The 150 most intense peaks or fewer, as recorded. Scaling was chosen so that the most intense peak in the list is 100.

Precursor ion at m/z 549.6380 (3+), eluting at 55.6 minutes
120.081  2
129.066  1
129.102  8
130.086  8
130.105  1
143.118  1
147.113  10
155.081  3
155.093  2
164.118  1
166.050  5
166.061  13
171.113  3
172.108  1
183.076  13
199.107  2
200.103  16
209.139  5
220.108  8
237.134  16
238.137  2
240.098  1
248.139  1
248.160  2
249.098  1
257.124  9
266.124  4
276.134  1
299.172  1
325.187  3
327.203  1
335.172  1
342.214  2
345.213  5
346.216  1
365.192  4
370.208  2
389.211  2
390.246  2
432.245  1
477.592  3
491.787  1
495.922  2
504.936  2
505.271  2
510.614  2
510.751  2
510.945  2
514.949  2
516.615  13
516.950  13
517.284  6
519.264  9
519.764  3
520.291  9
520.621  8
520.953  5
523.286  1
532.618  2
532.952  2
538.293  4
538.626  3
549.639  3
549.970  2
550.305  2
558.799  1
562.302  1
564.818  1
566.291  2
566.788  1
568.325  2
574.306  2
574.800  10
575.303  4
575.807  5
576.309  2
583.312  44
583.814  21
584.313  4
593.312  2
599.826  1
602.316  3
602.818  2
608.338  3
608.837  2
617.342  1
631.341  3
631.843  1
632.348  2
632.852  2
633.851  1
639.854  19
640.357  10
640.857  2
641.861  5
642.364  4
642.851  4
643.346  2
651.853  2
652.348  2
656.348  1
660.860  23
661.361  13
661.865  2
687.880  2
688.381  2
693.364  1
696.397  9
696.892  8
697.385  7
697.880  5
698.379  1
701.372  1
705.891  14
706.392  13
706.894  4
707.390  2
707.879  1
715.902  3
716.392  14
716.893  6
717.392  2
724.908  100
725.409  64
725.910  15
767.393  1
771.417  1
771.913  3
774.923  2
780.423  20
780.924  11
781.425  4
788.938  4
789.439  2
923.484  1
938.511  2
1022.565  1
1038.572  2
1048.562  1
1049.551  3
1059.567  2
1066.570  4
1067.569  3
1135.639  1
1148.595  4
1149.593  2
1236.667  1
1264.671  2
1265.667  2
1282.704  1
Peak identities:
- 147.113: y1+
- 248.160: y2+
- 345.213: y3+
- 432.245: y4+
- 767.393: y7+
- 923.484: y8+
- 1022.565: y9+
- 1135.639: y10+
- 568.325: y10++
- 1282.704: y11+
- 641.861: y11++
- 705.891: y12++
- 516.615: y13+++
- 237.134: b2+
- 365.192: b3+
- 564.818: b9++
- 608.338: b10++
- 651.853: b11++
- 129.102: y1-H2O+
- 130.086: y1-NH3+
- 327.203: y3-H2O+
- 599.826: b10-NH3++
- 642.851: b11-H2O++
- 209.139: a2+
- 549.639: precursor+++
- 120.081: F immonium
- 130.105: y1-H2O+ iso1
- 238.137: b2+ iso1
- 346.216: y3+ iso1
- 516.950: y13+++ iso1
- 517.284: y13+++ iso2
- 549.970: precursor+++ iso1
- 550.305: precursor+++ iso2
- 608.837: b10++ iso1
- 642.364: y11++ iso1
- 706.392: y12++ iso1
- 706.894: y12++ iso2
- 707.390: y12++ iso3
Interpretation: VHQFLVRTFSSPTK
Match confidence: 99%
Modified residues: none; Formula: C76H119N21O20; Monoisotopic mass: 1645.8940 Da; Mass error: -1.1 ppm; Explained intensity: 20%; Cleavages seen: 12 of 13; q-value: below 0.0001; Protein match: non-specific serine/threonine protein kinase (LOC113507599, A0A7E5WZD4); Residues: 1105-1118; Protein's organism: Trichoplusia ni; Precursor neutral mass: 1645.892 Da; Order not shown by the fragments: T8-F9

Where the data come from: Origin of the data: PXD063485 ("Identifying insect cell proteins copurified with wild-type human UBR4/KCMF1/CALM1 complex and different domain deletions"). Species sampled: Trichoplusia ni. Sample details: strain: High Five cells; material: purified recombinant human UBR4/KCMF1/CALM1 complex with copurified insect proteins; extract: HisTrap affinity and size-exclusion purification. The digest was prepared with trypsin. Acquired on Orbitrap Exploris 480 with HCD.